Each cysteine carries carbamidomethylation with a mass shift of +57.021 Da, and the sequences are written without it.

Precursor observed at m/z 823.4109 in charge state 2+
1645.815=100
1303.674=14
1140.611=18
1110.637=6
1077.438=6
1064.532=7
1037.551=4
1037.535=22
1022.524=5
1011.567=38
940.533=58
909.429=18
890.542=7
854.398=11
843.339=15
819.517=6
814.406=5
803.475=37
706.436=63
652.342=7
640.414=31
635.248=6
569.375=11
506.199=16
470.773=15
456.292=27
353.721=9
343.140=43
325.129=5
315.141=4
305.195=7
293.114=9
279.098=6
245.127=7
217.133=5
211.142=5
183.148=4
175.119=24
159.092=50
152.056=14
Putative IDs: {"[Formyl]-QWYEAHYALPLAR": "90%"}
Elemental formula: C78H108N20O20; Matched intensity: 73%; Protein: Small ribosomal subunit protein eS8 (rps-8, P48156); Organism: Caenorhabditis elegans; Neutral mass: 1644.807 Da; Residues the ladder does not order: Q1-W2, P10-A12
Identified fragments: 1645.815 is precursor, 940.533 is y(8), 159.092 is immonium W, 343.140 is b(2), 1011.567 is y(9), 803.475 is y(7), 640.414 is y(6), 456.292 is y(4), 175.119 is y(1), 1140.611 is y(10), 506.199 is b(3), 843.339 is b(6), 470.773 is y(8)²⁺, 1303.674 is y(11), 569.375 is y(5), 293.114 is int. YE, 652.342 is y(11)²⁺, 635.248 is b(4), 1077.438 is b(8), 325.129 is b(2)-H2O, 814.406 is precursor-H2O²⁺, 211.142 is int. LP, 183.148 is int. LP-CO, 315.141 is a(2)

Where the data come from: Origin (species): Caenorhabditis elegans. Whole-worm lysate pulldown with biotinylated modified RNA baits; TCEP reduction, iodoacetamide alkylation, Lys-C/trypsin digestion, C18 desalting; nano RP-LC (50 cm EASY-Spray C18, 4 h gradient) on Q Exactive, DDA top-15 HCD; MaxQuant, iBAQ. The sample: material: whole worm lysate, RNA bait pulldown; time: gravid adult; medium: NGM plates with E. coli HB101. The enzyme used for digestion was trypsin. Acquired on Q Exactive. The peak lists were processed by MaxQuant, which moves fragments of known charge to their 1+ m/z.